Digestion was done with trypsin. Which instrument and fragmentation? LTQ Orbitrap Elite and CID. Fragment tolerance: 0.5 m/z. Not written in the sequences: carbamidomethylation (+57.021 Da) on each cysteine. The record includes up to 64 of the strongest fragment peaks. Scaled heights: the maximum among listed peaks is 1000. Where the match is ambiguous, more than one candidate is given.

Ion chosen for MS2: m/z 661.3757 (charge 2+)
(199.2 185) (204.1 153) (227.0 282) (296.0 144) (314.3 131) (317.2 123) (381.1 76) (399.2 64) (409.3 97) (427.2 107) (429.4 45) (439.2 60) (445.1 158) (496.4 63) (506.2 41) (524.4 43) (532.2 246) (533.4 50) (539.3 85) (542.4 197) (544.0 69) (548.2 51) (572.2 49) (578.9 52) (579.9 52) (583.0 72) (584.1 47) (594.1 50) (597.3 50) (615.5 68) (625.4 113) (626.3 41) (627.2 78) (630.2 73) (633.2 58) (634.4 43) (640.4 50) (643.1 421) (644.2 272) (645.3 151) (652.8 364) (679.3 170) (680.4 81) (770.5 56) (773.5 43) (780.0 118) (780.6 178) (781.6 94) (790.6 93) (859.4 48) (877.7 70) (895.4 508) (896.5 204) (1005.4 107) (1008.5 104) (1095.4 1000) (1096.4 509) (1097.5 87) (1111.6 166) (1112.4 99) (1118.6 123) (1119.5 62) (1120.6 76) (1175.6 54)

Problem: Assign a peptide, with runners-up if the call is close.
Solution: LISLDTFSQLGK
Confidence in the match: very strong, 99%

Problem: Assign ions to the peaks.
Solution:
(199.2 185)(a2) (204.1 153)(y2) (227.0 282)(b2) (296.0 144)(b3-H2O) (314.3 131)(b3) (317.2 123)(y3) (381.1 76)(n/a) (399.2 64)(a4) (409.3 97)(b4-H2O) (427.2 107)(b4) (429.4 45)(n/a) (439.2 60)(n/a) (445.1 158)(y4) (496.4 63)(n/a) (506.2 41)(n/a) (524.4 43)(b5-H2O) (532.2 246)(y5) (533.4 50)(y5 iso1) (539.3 85)(y10-H2O++) (542.4 197)(b5) (544.0 69)(n/a) (548.2 51)(y10++) (572.2 49)(n/a) (578.9 52)(n/a) (579.9 52)(n/a) (583.0 72)(n/a) (584.1 47)(n/a) (594.1 50)(n/a) (597.3 50)(n/a) (615.5 68)(n/a) (625.4 113)(b6-H2O) (626.3 41)(b6-H2O iso1) (627.2 78)(n/a) (630.2 73)(n/a) (633.2 58)(n/a) (634.4 43)(n/a) (640.4 50)(n/a) (643.1 421)(b6) (644.2 272)(n/a) (645.3 151)(n/a) (652.8 364)(parent-H2O++) (679.3 170)(y6) (680.4 81)(y6 iso1) (770.5 56)(n/a) (773.5 43)(n/a) (780.0 118)(n/a) (780.6 178)(n/a) (781.6 94)(n/a) (790.6 93)(b7) (859.4 48)(b8-H2O) (877.7 70)(n/a) (895.4 508)(y8) (896.5 204)(y8 iso1) (1005.4 107)(b9) (1008.5 104)(y9) (1095.4 1000)(y10) (1096.4 509)(y10 iso1) (1097.5 87)(n/a) (1111.6 166)(n/a) (1112.4 99)(n/a) (1118.6 123)(b10) (1119.5 62)(b10 iso1) (1120.6 76)(n/a) (1175.6 54)(b11)